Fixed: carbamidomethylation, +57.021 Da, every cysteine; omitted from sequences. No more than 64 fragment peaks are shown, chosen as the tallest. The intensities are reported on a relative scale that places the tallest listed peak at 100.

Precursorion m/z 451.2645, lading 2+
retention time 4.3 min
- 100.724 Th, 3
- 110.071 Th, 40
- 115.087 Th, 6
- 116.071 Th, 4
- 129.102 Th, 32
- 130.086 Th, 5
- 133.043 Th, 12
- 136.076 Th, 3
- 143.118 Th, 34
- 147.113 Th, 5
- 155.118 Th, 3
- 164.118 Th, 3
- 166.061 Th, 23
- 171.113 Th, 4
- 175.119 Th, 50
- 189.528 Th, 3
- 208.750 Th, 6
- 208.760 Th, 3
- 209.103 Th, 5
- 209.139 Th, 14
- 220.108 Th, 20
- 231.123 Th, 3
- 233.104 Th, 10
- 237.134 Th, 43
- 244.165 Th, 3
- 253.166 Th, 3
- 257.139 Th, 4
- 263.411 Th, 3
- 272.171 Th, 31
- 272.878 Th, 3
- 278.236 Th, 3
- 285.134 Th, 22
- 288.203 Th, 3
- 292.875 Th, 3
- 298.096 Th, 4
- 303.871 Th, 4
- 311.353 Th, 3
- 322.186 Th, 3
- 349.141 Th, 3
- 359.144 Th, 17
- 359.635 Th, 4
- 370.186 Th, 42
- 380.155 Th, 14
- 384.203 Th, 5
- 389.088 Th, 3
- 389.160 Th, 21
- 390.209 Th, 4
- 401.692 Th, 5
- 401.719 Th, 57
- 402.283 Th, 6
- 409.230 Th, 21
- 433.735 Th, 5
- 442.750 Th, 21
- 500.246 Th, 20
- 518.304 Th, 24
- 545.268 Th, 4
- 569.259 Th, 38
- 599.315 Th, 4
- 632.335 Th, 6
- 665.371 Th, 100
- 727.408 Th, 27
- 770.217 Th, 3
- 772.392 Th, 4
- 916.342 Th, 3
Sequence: IRDDVKR
Estimated confidence: likely
Observed mass: 900.514 Da
Fragment assignments: y1 = 175.119, b2-NH3 = 253.166, y3 = 402.283, p-NH3^2+ = 442.750, b4 = 500.246, b5 = 599.315, y5 = 632.335, b6 = 727.408

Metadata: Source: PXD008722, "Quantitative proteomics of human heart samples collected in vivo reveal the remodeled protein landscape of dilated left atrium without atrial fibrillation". Sample species: Homo sapiens. The sample: material: right atrium biopsy; clinical group: mitral valve regurgitation; fraction: 3. The protease used was trypsin. Instrument: Q Exactive, HCD.